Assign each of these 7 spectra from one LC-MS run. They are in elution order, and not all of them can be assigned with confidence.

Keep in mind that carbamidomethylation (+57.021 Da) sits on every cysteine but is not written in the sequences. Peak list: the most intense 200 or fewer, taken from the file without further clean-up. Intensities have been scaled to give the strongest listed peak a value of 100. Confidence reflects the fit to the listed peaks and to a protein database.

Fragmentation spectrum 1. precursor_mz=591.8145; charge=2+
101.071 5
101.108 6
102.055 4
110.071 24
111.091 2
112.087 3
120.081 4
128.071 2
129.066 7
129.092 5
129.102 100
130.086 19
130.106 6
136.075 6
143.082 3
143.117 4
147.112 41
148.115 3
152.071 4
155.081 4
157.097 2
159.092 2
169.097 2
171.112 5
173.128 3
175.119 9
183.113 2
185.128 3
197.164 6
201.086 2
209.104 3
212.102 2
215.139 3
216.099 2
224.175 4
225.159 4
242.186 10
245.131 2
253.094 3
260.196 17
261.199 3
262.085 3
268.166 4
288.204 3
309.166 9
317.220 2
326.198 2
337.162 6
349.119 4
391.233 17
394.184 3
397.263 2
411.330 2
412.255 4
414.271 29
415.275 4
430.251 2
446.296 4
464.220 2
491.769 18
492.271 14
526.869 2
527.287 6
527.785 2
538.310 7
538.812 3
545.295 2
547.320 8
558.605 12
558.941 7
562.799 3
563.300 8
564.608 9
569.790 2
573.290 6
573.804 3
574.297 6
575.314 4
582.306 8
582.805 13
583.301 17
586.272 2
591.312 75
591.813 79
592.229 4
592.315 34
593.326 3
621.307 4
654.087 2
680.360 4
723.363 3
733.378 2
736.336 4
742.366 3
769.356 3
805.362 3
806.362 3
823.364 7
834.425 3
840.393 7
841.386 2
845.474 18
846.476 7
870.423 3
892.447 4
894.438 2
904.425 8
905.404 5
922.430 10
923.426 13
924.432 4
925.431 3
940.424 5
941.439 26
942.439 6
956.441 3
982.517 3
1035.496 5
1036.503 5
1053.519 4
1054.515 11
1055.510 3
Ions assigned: nothing assigned
Proposed peptide: no reliable match

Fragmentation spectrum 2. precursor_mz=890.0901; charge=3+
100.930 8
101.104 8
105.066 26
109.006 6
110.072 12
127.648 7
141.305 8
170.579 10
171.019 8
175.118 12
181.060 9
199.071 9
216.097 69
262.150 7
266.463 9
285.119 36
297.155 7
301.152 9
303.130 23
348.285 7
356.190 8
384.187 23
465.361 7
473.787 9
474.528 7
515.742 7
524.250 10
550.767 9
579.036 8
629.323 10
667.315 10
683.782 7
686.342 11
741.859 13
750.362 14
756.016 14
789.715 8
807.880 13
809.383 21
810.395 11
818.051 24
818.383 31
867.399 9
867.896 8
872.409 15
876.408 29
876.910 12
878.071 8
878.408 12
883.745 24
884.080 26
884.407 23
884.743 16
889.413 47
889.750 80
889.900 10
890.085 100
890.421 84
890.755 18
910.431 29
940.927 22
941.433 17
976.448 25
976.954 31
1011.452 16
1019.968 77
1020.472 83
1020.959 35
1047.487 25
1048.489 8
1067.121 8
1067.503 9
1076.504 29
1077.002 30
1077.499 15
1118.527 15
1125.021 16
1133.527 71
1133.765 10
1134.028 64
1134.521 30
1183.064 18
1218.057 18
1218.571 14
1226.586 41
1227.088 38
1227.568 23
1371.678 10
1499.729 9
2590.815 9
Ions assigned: immonium H = 110.072 | y1 = 175.118 | b2-NH3 = 199.071 | b2 = 216.097 | y2 = 262.150 | b3-H2O = 285.119 | internal SVN = 301.152 | b3 = 303.130 | b4-H2O = 384.187 | y9-NH3²⁺ = 515.742 | y9²⁺ = 524.250 | y10-H2O²⁺ = 550.767 | b6 = 629.323 | y5 = 667.315 | y13²⁺ = 686.342 | y14-NH3²⁺ = 741.859 | y14²⁺ = 750.362 | y15²⁺ = 807.880 | y7 = 809.383 | y23³⁺ = 818.051 | y23³⁺ iso1 = 818.383 | y16-H2O²⁺ = 867.399 | y16-H2O²⁺ iso1 = 867.896 | y16²⁺ = 876.408 | y16²⁺ iso1 = 876.910 | parent-H2O³⁺ = 883.745 | parent-H2O³⁺ iso1 = 884.080 | parent-H2O³⁺ iso2 = 884.407 | parent-H2O³⁺ iso3 = 884.743 | parent³⁺ = 889.750 | parent³⁺ iso1 = 890.085 | parent³⁺ iso2 = 890.421 | parent³⁺ iso3 = 890.755 | y8 = 910.431 | y17²⁺ = 940.927 | y17²⁺ iso1 = 941.433 | y18²⁺ = 976.448 | y18²⁺ iso1 = 976.954 | y19-NH3²⁺ = 1011.452 | y19²⁺ = 1019.968 | y19²⁺ iso1 = 1020.472 | y9 = 1047.487 | y9 iso1 = 1048.489 | y20-H2O²⁺ = 1067.503 | y20²⁺ = 1076.504 | y20²⁺ iso1 = 1077.002 | y20²⁺ iso2 = 1077.499 | y10 = 1118.527 | y21-NH3²⁺ = 1125.021 | y21²⁺ = 1133.527 | y21²⁺ iso1 = 1134.028 | y21²⁺ iso2 = 1134.521 | y22²⁺ = 1183.064 | y23-NH3²⁺ = 1218.057 | y23²⁺ = 1226.586 | y23²⁺ iso1 = 1227.088 | y13 = 1371.678 | y14 = 1499.729
Proposed peptide: SQSVNLSAEHDQGPVAHTAANQYSR at M+1 (prob. 0.99)

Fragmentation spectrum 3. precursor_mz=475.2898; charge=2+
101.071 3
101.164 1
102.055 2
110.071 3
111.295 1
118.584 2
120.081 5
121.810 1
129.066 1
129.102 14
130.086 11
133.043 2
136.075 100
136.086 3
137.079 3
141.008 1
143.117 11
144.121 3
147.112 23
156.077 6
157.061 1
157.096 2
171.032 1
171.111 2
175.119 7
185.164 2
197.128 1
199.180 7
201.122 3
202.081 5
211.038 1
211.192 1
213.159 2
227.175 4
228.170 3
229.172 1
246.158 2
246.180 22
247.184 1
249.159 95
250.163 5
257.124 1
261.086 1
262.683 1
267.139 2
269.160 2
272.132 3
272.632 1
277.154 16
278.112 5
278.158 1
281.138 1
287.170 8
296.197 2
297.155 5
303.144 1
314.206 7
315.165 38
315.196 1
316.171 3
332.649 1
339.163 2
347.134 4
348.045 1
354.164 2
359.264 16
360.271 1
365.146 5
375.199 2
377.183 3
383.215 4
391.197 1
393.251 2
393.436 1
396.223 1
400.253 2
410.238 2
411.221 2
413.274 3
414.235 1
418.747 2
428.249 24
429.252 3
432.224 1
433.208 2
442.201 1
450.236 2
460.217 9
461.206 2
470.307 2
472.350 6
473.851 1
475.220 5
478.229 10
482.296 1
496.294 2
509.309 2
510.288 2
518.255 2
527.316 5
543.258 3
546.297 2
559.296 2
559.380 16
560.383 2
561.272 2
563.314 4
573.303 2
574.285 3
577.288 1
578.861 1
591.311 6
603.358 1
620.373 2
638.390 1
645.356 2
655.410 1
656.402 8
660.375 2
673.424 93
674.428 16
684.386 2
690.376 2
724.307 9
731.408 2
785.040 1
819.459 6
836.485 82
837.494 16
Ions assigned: y1-H2O = 129.102 | y1-NH3 = 130.086 | immonium Y = 136.075 | immonium Y iso1 = 137.079 | y1 = 147.112 | internal IV-CO = 185.164 | internal LI-CO = 199.180 | internal SL = 201.122 | internal NS = 202.081 | internal IV = 213.159 | internal LI = 227.175 | y2-H2O = 228.170 | y2-H2O iso1 = 229.172 | y2 = 246.180 | y2 iso1 = 247.184 | a2 = 249.159 | a2 iso1 = 250.163 | b2 = 277.154 | internal YN = 278.112 | b2 iso1 = 278.158 | internal SLI-H2O = 296.197 | internal NSL-H2O = 297.155 | internal SLI = 314.206 | internal NSL = 315.165 | internal NSL iso1 = 316.171 | internal YNS-H2O = 347.134 | y3 = 359.264 | y3 iso1 = 360.271 | internal YNS = 365.146 | b3 = 391.197 | y7-NH3²⁺ = 410.238 | internal SLIV = 413.274 | y7²⁺ = 418.747 | internal NSLI = 428.249 | internal NSLI iso1 = 429.252 | a4 = 450.236 | b4-H2O = 460.217 | b4-NH3 = 461.206 | y4 = 472.350 | b4 = 478.229 | y5 = 559.380 | y5 iso1 = 560.383 | a5 = 563.314 | b5-H2O = 573.303 | b5-NH3 = 574.285 | b5 = 591.311 | y6-H2O = 655.410 | y6-NH3 = 656.402 | y6 = 673.424 | y6 iso1 = 674.428 | y7-NH3 = 819.459 | y7 = 836.485 | y7 iso1 = 837.494
Proposed peptide: IYNSLIVK (prob. 0.99)

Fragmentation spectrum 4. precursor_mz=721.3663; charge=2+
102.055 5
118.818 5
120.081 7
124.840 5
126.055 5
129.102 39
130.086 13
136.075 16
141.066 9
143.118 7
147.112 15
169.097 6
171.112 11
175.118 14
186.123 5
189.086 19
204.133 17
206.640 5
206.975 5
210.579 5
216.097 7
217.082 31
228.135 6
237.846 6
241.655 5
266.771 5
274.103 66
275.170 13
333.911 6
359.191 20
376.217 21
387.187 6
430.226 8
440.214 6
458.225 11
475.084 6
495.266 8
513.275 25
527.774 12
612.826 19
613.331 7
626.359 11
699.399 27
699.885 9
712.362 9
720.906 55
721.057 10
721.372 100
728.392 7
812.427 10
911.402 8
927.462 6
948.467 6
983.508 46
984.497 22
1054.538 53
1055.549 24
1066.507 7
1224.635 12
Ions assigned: immonium E = 102.055 | y1-H2O = 129.102 | y1-NH3 = 130.086 | internal GL-CO = 143.118 | y1 = 147.112 | internal GL = 171.112 | y2-H2O = 186.123 | a2 = 189.086 | y2 = 204.133 | b2 = 217.082 | b3 = 274.103 | y3 = 275.170 | y4-NH3 = 359.191 | y4 = 376.217 | b4 = 387.187 | a5 = 430.226 | b5-H2O = 440.214 | b5 = 458.225 | y5-H2O = 495.266 | y5 = 513.275 | y10²⁺ = 527.774 | y12²⁺ = 612.826 | y12²⁺ iso1 = 613.331 | y6 = 626.359 | y9 = 983.508 | y10 = 1054.538 | y10 iso1 = 1055.549 | y12 = 1224.635
Proposed peptide: SEGLAGNWIHTAGK at M+1 (prob. 0.99)

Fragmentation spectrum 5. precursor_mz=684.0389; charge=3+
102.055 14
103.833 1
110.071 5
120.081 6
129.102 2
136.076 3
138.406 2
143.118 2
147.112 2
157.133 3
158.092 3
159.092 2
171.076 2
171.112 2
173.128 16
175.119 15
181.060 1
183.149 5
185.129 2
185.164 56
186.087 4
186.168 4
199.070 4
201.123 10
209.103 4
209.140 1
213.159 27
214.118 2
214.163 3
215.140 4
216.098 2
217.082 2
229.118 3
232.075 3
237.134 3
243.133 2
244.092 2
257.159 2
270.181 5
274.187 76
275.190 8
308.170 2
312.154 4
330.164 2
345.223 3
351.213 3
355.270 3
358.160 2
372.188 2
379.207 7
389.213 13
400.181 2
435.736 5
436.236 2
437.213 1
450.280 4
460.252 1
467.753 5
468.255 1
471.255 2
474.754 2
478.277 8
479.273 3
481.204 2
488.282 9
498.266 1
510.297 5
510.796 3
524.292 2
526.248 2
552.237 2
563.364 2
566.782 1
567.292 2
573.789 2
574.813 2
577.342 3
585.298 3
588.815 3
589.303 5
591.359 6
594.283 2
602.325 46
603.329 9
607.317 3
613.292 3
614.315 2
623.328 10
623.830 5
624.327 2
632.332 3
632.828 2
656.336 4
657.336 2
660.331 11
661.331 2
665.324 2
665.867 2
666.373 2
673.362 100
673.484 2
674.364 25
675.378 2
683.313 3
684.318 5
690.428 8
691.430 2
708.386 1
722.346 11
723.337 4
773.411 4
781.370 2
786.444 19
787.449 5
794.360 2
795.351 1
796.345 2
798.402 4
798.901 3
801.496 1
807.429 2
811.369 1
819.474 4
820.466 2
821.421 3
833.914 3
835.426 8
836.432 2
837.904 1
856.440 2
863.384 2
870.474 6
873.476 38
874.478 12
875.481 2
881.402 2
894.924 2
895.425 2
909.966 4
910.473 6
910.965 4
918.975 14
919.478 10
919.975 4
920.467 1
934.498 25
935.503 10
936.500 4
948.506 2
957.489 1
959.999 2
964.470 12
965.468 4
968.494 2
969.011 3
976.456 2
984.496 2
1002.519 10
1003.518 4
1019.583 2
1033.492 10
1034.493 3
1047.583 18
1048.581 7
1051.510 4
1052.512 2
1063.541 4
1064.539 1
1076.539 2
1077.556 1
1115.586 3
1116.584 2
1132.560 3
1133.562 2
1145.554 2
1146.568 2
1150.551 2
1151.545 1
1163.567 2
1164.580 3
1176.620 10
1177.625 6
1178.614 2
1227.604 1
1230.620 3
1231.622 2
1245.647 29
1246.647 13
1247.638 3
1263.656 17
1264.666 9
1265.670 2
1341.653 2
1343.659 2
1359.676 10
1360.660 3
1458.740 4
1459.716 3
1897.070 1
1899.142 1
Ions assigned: immonium E = 102.055 | immonium H = 110.071 | internal GI-CO = 143.118 | internal IA-CO = 157.133 | y1-NH3 = 158.092 | internal GI = 171.112 | internal SI-CO = 173.128 | y1 = 175.119 | internal IA = 185.129 | a2 = 185.164 | internal AN = 186.087 | a2 iso1 = 186.168 | internal ES-H2O = 199.070 | internal SI = 201.123 | internal AH = 209.103 | internal HV-CO = 209.140 | b2 = 213.159 | internal NV = 214.118 | b2 iso1 = 214.163 | internal LE-CO = 215.140 | internal ES = 217.082 | internal VE = 229.118 | internal HV = 237.134 | internal LE = 243.133 | y2-NH3 = 257.159 | b3 = 270.181 | y2 = 274.187 | y2 iso1 = 275.190 | internal AHV = 308.170 | internal LES-H2O = 312.154 | internal LES = 330.164 | internal EDL = 358.160 | y3-NH3 = 372.188 | internal GIAH = 379.207 | y3 = 389.213 | internal ANVD = 400.181 | internal AHVE = 437.213 | b9²⁺ = 467.753 | b9²⁺ iso1 = 468.255 | y4-NH3 = 471.255 | internal HVED = 481.204 | y4 = 488.282 | b10²⁺ = 524.292 | a6 = 563.364 | y5-NH3 = 585.298 | b11²⁺ = 588.815 | b6 = 591.359 | y5 = 602.325 | y5 iso1 = 603.329 | b12-H2O²⁺ = 623.328 | b12-H2O²⁺ iso1 = 623.830 | b12-H2O²⁺ iso2 = 624.327 | b12²⁺ = 632.332 | b12²⁺ iso1 = 632.828 | y6-NH3 = 656.336 | y6-NH3 iso1 = 657.336 | y6 = 673.362 | y6 iso1 = 674.364 | b7 = 690.428 | b7 iso1 = 691.430 | y7 = 786.444 | y7 iso1 = 787.449 | y14²⁺ = 798.402 | y14²⁺ iso1 = 798.901 | b8 = 819.474 | y15²⁺ = 833.914 | y8 = 873.476 | y8 iso1 = 874.478 | y8 iso2 = 875.481 | y17-H2O²⁺ = 909.966 | y17-H2O²⁺ iso1 = 910.473 | y17²⁺ = 918.975 | y17²⁺ iso1 = 919.478 | y17²⁺ iso2 = 919.975 | b9 = 934.498 | b9 iso1 = 935.503 | b9 iso2 = 936.500 | y18-NH3²⁺ = 959.999 | y9 = 1002.519 | y9 iso1 = 1003.518 | a10 = 1019.583 | b10 = 1047.583 | b10 iso1 = 1048.581 | b11 = 1176.620 | b11 iso1 = 1177.625 | y11 = 1230.620 | y11 iso1 = 1231.622 | b12-H2O = 1245.647 | b12-H2O iso1 = 1246.647 | b12 = 1263.656 | b12 iso1 = 1264.666 | b12 iso2 = 1265.670 | y12-H2O = 1341.653 | y12 = 1359.676 | y13 = 1458.740
Proposed peptide: IVGIAHVEDLESIANVDVR at M+1 (prob. 0.99)

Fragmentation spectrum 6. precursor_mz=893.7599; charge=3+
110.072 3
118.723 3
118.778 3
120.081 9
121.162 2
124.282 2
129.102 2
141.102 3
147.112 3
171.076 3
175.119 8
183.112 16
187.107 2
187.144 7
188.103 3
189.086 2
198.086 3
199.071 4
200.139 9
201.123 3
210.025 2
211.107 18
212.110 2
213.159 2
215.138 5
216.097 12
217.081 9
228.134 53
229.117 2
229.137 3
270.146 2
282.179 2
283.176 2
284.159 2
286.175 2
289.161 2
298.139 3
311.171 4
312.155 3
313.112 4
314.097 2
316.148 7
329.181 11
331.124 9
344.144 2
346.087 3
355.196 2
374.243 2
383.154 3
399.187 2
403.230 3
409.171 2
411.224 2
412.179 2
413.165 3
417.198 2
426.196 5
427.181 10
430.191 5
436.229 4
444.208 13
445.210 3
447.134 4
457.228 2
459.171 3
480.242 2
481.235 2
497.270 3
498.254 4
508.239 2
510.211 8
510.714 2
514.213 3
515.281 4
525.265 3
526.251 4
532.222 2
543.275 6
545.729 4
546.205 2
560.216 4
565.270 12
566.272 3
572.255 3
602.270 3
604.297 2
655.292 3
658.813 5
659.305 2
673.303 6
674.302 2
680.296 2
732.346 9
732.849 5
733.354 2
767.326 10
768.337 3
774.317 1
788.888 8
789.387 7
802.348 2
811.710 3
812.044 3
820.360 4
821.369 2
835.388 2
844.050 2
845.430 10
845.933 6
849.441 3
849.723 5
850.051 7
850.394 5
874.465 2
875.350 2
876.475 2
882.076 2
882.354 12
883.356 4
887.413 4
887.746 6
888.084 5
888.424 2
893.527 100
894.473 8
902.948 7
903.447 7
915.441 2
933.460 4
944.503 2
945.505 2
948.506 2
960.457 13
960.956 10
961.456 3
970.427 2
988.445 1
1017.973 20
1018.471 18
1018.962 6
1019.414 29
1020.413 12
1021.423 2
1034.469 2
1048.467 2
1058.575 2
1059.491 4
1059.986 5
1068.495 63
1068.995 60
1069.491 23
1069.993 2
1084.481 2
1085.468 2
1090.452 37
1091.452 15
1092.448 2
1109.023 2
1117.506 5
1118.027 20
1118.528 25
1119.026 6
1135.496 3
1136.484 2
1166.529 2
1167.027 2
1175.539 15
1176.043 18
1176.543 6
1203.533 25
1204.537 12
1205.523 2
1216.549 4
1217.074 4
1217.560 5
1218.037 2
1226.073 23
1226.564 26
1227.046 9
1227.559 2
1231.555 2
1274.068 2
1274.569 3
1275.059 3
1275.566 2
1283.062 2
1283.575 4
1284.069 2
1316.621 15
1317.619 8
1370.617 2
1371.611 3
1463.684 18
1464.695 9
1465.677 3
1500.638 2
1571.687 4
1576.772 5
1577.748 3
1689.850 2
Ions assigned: immonium H = 110.072 | immonium F = 120.081 | y1 = 175.119 | internal VT-H2O = 183.112 | internal NT-CO = 188.103 | internal TD-CO = 189.086 | internal NT-H2O = 198.086 | internal TD-H2O = 199.071 | a2 = 200.139 | internal VT = 201.123 | b2-NH3 = 211.107 | b2-NH3 iso1 = 212.110 | internal NT = 216.097 | internal TD = 217.081 | b2 = 228.134 | internal DL = 229.117 | b2 iso1 = 229.137 | y2 = 289.161 | internal TDV-H2O = 298.139 | b3-H2O = 311.171 | b3-NH3 = 312.155 | internal NTD-H2O = 313.112 | internal TDV = 316.148 | b3 = 329.181 | internal NTD = 331.124 | internal DDL = 344.144 | internal DDD = 346.087 | internal LLF = 374.243 | internal TDVT = 417.198 | b4-H2O = 426.196 | b4-NH3 = 427.181 | internal NTDV = 430.191 | y3 = 436.229 | b4 = 444.208 | b4 iso1 = 445.210 | internal TDDD = 447.134 | internal DDLL = 457.228 | internal DDDL = 459.171 | y8²⁺ = 510.211 | y8²⁺ iso1 = 510.714 | a5 = 515.281 | b5-H2O = 525.265 | b5-NH3 = 526.251 | b5 = 543.275 | y9²⁺ = 545.729 | y4 = 565.270 | y4 iso1 = 566.272 | y10²⁺ = 602.270 | y11²⁺ = 658.813 | y5 = 680.296 | y12²⁺ = 732.346 | y12²⁺ iso1 = 732.849 | y12²⁺ iso2 = 733.354 | y6 = 767.326 | y13²⁺ = 788.888 | y13²⁺ iso1 = 789.387 | y14²⁺ = 845.430 | y14²⁺ iso1 = 845.933 | y7 = 882.354 | y7 iso1 = 883.356 | parent-H2O³⁺ = 887.413 | parent-H2O³⁺ iso1 = 887.746 | parent-H2O³⁺ iso2 = 888.084 | parent-H2O³⁺ iso3 = 888.424 | y15²⁺ = 902.948 | y15²⁺ iso1 = 903.447 | y16²⁺ = 960.457 | y16²⁺ iso1 = 960.956 | y16²⁺ iso2 = 961.456 | y17²⁺ = 1017.973 | y17²⁺ iso1 = 1018.471 | y8 = 1019.414 | y8 iso1 = 1020.413 | y8 iso2 = 1021.423 | y18-H2O²⁺ = 1059.491 | y18-NH3²⁺ = 1059.986 | y18²⁺ = 1068.495 | y18²⁺ iso1 = 1068.995 | y18²⁺ iso2 = 1069.491 | y18²⁺ iso3 = 1069.993 | b10-H2O = 1084.481 | b10-NH3 = 1085.468 | y9 = 1090.452 | y9 iso1 = 1091.452 | y9 iso2 = 1092.448 | y19-H2O²⁺ = 1109.023 | y19²⁺ = 1118.027 | y19²⁺ iso1 = 1118.528 | y19²⁺ iso2 = 1119.026 | y20-H2O²⁺ = 1166.529 | y20-H2O²⁺ iso1 = 1167.027 | y20²⁺ = 1175.539 | y20²⁺ iso1 = 1176.043 | y20²⁺ iso2 = 1176.543 | y10 = 1203.533 | y10 iso1 = 1204.537 | y21-NH3²⁺ = 1217.560 | y21²⁺ = 1226.073 | y11 = 1316.621 | y11 iso1 = 1317.619 | y12 = 1463.684 | y12 iso1 = 1464.695 | y13 = 1576.772 | y14 = 1689.850
Proposed peptide: LNTDVTDDDLLFLLAHDSDEFNR at M+1 (prob. 0.99)

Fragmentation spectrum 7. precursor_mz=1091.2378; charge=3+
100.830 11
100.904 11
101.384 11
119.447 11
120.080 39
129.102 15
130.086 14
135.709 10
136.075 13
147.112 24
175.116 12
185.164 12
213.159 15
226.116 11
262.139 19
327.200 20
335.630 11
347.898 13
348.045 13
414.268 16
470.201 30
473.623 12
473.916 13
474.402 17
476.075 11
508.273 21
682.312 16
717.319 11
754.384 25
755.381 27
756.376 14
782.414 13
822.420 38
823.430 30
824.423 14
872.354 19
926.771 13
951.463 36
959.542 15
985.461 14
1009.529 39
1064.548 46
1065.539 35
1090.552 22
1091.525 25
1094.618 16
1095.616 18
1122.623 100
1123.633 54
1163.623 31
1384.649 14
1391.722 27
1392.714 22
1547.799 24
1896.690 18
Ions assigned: immonium F = 120.080 | y1-H2O = 129.102 | y1-NH3 = 130.086 | y1 = 147.112 | a2 = 185.164 | b2 = 213.159 | y2 = 262.139 | internal PWGE = 470.201 | y4 = 508.273 | b7 = 782.414 | y8 = 822.420 | y8 iso1 = 823.430 | y9 = 951.463 | b9 = 1009.529 | y10 = 1064.548 | a10 = 1094.618 | a10 iso1 = 1095.616 | b10 = 1122.623 | b10 iso1 = 1123.633 | y11 = 1163.623 | y13 = 1391.722 | y13 iso1 = 1392.714 | y15 = 1547.799
Proposed peptide: IVSDRNPLNLPWGEMGVDLVIEGTGVFVDK at M+2 (prob. 0.90)

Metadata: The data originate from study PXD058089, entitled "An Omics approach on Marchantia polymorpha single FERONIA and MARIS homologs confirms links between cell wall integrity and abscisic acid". Sample origin: Marchantia polymorpha. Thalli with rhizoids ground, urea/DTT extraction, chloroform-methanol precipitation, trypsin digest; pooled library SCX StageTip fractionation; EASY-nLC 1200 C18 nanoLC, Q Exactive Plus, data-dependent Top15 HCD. Sample conditions: run type: fraction series; material: thallus with rhizoids; pooled conditions: Tak-1, Tak-2, Mpfer-1, Mpmri-1; extract: strong cation exchange fractionation; fraction: SCX fraction 8. Protease used: trypsin. Instrument: Q Exactive Plus, HCD.